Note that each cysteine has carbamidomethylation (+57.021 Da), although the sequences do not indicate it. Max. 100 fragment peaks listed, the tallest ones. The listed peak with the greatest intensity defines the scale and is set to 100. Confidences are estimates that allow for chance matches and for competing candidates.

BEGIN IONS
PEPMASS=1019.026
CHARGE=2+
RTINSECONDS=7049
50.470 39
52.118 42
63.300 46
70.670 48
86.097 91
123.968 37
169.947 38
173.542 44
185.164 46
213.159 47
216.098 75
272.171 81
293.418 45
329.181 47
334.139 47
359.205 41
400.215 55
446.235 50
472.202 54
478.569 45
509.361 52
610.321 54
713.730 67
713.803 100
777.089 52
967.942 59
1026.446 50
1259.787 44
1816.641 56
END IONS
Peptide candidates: {"SQLANLEAVYGANLFSSPR": 0.90}
Modifications: none
Explained intensity: 32%
Bond coverage: 6 of 18
From protein: Hydroxyethylthiazole kinase (CNAG_04230, J9VR92)
Position in protein: 229-247
Taxon: Cryptococcus neoformans
Measured neutral mass: 2036.037 Da
Stretches of unproven order: S1-Q2, N5-F15, P18-R19
What each peak is:
mz,ion
272.171,y2
359.205,y3
446.235,y4
216.098,b2
329.181,b3
400.215,b4
610.321,b6-17
86.097,imm L/I

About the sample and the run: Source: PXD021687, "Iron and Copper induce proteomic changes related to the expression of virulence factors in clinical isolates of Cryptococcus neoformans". Sample species: Cryptococcus neoformans VNI. Experimental condition: strain: clinical isolate 2807 (VNI); material: cytoplasmic protein extract of yeast cells; medium: minimal medium. The peptides come from proteins digested with trypsin. Measured on Q Exactive HF.